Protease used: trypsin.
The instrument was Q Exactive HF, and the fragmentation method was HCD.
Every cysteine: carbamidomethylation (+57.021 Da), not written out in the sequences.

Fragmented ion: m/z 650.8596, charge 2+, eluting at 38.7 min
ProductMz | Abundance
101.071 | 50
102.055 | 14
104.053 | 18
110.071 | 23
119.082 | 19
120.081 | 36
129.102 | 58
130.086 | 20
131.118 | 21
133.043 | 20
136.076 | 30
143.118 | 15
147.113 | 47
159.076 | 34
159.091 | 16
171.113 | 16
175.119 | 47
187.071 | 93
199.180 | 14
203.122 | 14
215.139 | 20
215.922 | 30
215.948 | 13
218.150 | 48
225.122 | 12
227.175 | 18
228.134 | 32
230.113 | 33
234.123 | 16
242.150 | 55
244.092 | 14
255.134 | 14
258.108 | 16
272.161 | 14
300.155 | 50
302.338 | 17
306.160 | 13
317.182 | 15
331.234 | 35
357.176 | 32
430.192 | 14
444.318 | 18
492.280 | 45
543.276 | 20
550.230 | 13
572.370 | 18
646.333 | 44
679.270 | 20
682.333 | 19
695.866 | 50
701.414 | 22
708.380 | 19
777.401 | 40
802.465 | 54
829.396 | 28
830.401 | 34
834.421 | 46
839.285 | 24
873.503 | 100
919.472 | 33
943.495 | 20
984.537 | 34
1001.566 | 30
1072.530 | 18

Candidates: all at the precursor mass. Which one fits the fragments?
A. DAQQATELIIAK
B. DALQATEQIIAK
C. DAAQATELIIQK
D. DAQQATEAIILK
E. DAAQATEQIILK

DALQATEQIIAK (B). Matched b and y ion counts: 5 for A, 10 for B, 3 for C, 2 for D and 3 for E.

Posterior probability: 0.99
Fragment ions:
ion	m/z
y1	147.113
y2	218.150
y3	331.234
y4	444.318
y6	701.414
y7	802.465
y8	873.503
y9	1001.566
b2	187.071
b3	300.155
y1-H2O	129.102
y1-NH3	130.086
y9-NH3	984.537
y9-H2O++	492.280
a2	159.076
a3	272.161
int QATE	430.192
imm Q	101.071
imm E	102.055